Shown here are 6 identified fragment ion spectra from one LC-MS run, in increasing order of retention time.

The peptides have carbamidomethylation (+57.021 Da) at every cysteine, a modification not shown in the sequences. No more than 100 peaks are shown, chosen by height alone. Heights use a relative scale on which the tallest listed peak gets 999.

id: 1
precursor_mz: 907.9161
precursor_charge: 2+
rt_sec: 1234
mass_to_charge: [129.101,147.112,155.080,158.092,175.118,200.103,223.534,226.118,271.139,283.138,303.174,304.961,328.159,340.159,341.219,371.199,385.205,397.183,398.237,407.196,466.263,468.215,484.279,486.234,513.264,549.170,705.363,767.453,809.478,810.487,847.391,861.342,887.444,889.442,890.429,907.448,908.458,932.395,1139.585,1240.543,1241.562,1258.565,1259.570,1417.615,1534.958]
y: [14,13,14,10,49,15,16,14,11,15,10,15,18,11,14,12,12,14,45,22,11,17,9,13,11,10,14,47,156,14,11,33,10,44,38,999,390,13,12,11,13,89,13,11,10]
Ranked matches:
1) AAGAGASAPSTQATCN(deam)GPPK [highly likely, 90%]
Error: -4.9 ppm
Intensity explained: 12%
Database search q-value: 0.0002
Fragment assignments:
  129.101 y1-H2O
  147.112 y1
  200.103 b3
  271.139 b4
  328.159 b5
  341.219 y3
  398.237 y4
  468.215 b7-H2O
  486.234 b7
  513.264 y5
  1240.543 y12-H2O
  1258.565 y12
  1259.570 y12 iso1

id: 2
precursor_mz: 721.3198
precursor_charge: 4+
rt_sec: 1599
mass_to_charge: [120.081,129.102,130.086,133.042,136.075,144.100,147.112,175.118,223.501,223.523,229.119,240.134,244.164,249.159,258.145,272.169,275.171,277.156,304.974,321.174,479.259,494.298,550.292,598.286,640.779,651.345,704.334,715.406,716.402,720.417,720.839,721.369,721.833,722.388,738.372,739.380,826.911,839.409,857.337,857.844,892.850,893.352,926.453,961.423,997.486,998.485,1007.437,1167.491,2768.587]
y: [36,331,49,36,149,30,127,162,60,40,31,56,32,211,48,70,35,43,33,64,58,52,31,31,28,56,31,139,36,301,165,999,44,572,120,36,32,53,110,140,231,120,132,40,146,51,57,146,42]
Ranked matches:
1) AGEKGESPACSDHESGNAVASTSTAGFQK picked at isotope +2 [highly likely, 90%]
Intensity explained: 36%
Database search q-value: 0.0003
Fragment assignments:
  120.081 Imm-F
  129.102 y1-H2O
  130.086 y1-NH3
  133.042 Imm-C(cam)
  147.112 y1
  240.134 y4^2+
  258.145 y2-NH3
  275.171 y2
  479.259 y4
  550.292 y5
  651.345 y6
  704.334 y15-H2O^2+
  738.372 y7
  739.380 y7 iso1
  839.409 y8
  857.337 b17^2+
  857.844 b17^2+ iso1
  892.850 b18^2+
  893.352 b18^2+ iso1
  926.453 y9
  997.486 y10
  998.485 y10 iso1

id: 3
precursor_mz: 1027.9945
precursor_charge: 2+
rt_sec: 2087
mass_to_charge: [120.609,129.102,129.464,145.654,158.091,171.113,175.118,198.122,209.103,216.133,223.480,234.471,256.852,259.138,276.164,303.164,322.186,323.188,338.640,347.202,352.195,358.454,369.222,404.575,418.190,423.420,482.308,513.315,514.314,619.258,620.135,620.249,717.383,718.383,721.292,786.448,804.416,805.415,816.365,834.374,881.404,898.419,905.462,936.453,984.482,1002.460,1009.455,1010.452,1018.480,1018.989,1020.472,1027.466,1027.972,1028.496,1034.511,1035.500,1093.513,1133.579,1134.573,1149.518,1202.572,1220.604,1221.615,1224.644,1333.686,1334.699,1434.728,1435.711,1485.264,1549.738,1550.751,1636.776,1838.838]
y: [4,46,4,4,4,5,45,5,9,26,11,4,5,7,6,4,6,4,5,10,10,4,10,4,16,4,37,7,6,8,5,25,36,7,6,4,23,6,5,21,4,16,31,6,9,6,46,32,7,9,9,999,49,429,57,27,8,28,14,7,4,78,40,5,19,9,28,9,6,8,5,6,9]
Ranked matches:
1) SKSDSDTLSVETSPSSVATR picked at isotope +1 [almost certain, 99%]
Intensity explained: 26%
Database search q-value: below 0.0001
Fragment assignments:
  158.091 y1-NH3
  171.113 int. VA
  175.118 y1
  198.122 b2-H2O
  216.133 b2
  259.138 y2-NH3
  276.164 y2
  303.164 b3
  347.202 y3
  418.190 b4
  620.249 b6
  717.383 y7
  718.383 y7 iso1
  721.292 b7
  804.416 y8
  805.415 y8 iso1
  816.365 b8-H2O
  834.374 b8
  881.404 b18-NH3^2+
  905.462 y9
  1002.460 b10-H2O
  1018.480 prec-H2O^2+
  1018.989 prec-H2O^2+ iso1
  1020.472 b10
  1034.511 y10
  1133.579 y11
  1134.573 y11 iso1
  1149.518 b11
  1202.572 y12-H2O
  1220.604 y12
  1221.615 y12 iso1
  1333.686 y13
  1334.699 y13 iso1
  1434.728 y14
  1549.738 y15
  1550.751 y15 iso1
  1636.776 y16
  1838.838 y18

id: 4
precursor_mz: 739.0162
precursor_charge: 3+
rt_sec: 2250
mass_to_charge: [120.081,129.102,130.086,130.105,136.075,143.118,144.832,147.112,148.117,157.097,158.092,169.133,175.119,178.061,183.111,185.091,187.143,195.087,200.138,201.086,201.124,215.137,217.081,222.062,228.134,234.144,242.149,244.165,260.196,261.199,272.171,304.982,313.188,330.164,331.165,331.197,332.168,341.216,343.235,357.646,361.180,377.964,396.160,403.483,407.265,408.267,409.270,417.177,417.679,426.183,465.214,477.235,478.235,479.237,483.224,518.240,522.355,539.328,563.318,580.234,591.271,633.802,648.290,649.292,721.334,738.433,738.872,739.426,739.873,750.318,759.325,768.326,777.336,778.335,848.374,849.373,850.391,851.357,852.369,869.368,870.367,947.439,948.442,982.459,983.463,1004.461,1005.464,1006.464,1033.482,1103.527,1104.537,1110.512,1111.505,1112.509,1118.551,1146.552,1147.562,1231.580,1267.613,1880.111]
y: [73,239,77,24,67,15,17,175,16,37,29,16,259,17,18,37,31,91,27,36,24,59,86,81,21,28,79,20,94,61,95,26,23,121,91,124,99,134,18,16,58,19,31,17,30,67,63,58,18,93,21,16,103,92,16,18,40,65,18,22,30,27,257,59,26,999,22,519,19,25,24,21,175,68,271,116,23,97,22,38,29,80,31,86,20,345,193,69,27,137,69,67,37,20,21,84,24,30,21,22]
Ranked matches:
1) GHNSPSSTTLQVGVAEGTEADR picked at isotope +2 [almost certain, 99%]
Intensity explained: 48%
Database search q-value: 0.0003
Fragment assignments:
  129.102 int. VG-CO
  130.105 int. VG-CO iso1
  157.097 int. VG
  158.092 y1-NH3
  175.119 y1
  185.091 int. SP
  187.143 int. TL-CO
  195.087 b2
  200.138 int. QV-CO
  201.086 int. AE
  215.137 int. TL
  228.134 int. QV
  242.149 int. LQ
  341.216 int. LQV
  361.180 y3
  396.160 b4
  426.183 b9-H2O^2+
  465.214 y9-H2O^2+
  483.224 b10-NH3^2+
  580.234 b6
  591.271 y5
  633.802 b13^2+
  648.290 y6
  649.292 y6 iso1
  750.318 b8-H2O
  759.325 y7-H2O
  768.326 b8
  777.336 y7
  778.335 y7 iso1
  848.374 y8
  849.373 y8 iso1
  851.357 b9-H2O
  869.368 b9
  870.367 b9 iso1
  947.439 y9
  948.442 y9 iso1
  982.459 b10
  983.463 b10 iso1
  1004.461 y10
  1005.464 y10 iso1
  1006.464 y10 iso2
  1103.527 y11
  1104.537 y11 iso1
  1110.512 b11
  1231.580 y12

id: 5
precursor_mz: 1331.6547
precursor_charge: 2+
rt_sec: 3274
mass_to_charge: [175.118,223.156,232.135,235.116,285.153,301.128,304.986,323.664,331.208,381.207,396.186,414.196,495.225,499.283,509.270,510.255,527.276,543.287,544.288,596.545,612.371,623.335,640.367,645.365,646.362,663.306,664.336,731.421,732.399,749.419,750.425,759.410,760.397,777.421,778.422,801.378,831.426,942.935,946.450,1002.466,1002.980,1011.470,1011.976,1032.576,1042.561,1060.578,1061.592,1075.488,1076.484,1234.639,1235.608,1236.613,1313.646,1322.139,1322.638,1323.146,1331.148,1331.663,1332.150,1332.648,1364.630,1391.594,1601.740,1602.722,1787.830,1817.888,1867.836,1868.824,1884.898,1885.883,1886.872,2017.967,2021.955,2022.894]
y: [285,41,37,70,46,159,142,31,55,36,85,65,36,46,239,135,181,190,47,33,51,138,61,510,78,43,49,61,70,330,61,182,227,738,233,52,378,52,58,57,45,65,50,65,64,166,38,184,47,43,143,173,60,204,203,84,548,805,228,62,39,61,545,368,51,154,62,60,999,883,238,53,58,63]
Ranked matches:
1) EIGNLLHPSVPISNDEDADNKVER picked at isotope +1 [almost certain, 99%]
Intensity explained: 62%
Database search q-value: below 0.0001
Fragment assignments:
  175.118 y1
  235.116 int. HP
  285.153 int. IGN
  396.186 b4-H2O
  414.196 b4
  499.283 a5
  509.270 b5-H2O
  510.255 b5-NH3
  527.276 b5
  612.371 a6
  623.335 b6-NH3
  640.367 b6
  645.365 y5
  759.410 b7-H2O
  760.397 y6
  777.421 b7
  778.422 b7 iso1
  801.378 y14^2+
  831.426 y7
  942.935 y17^2+
  946.450 y8
  1002.466 y18-H2O^2+
  1002.980 y18-NH3^2+
  1011.470 y18^2+
  1011.976 y18^2+ iso1
  1032.576 a10
  1042.561 b10-H2O
  1060.578 b10
  1075.488 y9
  1076.484 y9 iso1
  1235.608 b23-NH3^2+
  1322.139 prec-H2O^2+
  1322.638 prec-H2O^2+ iso1
  1323.146 prec-H2O^2+ iso2
  1331.148 prec^2+
  1391.594 y12
  1601.740 y14
  1787.830 y16
  1867.836 y17-NH3
  1868.824 y17-NH3 iso1
  1884.898 y17
  2021.955 y18

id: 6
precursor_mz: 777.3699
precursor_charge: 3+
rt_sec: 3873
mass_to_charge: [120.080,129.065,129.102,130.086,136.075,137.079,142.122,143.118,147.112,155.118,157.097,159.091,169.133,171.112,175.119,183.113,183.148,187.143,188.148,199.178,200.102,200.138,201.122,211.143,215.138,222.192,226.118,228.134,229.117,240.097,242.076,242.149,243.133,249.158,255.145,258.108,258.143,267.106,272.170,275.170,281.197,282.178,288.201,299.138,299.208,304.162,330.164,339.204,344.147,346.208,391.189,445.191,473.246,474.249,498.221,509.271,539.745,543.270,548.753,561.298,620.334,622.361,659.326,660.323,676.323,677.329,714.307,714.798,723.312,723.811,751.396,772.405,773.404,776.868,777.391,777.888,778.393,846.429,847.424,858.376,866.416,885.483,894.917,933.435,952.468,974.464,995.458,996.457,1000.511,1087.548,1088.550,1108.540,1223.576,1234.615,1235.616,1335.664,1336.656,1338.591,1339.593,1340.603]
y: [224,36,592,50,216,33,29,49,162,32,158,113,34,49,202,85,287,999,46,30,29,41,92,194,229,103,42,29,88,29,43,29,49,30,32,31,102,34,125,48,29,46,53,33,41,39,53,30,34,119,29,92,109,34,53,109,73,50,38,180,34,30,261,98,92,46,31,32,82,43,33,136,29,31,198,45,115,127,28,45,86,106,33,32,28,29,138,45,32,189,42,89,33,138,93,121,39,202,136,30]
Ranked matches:
1) KAVEN(deam)GEEHTFSDLIWSNPR [highly likely, 95%]
Error: -4.1 ppm
Intensity explained: 33%
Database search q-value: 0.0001
Fragment assignments:
  120.080 Imm-F
  159.091 Imm-W
  175.119 y1
  183.113 b2-NH3
  200.138 b2
  255.145 y2-NH3
  272.170 y2
  281.197 b3-H2O
  282.178 b3-NH3
  299.208 b3
  330.164 y5^2+
  473.246 y4
  474.249 y4 iso1
  498.221 b9^2+
  539.745 b10-H2O^2+
  543.270 b5
  548.753 b10^2+
  659.326 y5
  660.323 y5 iso1
  714.307 b13-H2O^2+
  714.798 b13-NH3^2+
  723.312 b13^2+
  723.811 b13^2+ iso1
  772.405 y6
  773.404 y6 iso1
  858.376 b8
  885.483 y7
  995.458 b9
  996.457 b9 iso1
  1000.511 y8
  1087.548 y9
  1088.550 y9 iso1
  1234.615 y10
  1235.616 y10 iso1
  1335.664 y11
  1336.656 y11 iso1

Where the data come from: This sample is of Mus musculus origin. Proteomic profiling of mouse male germ cells isolated at nine sub-stages of spermatogenesis, from spermatogonia through meiosis to round spermatids. Each sample's peptides were split into five high-pH fractions and each fraction was analysed three times. Proteins were digested with trypsin. Acquisition: HCD on Q Exactive HF.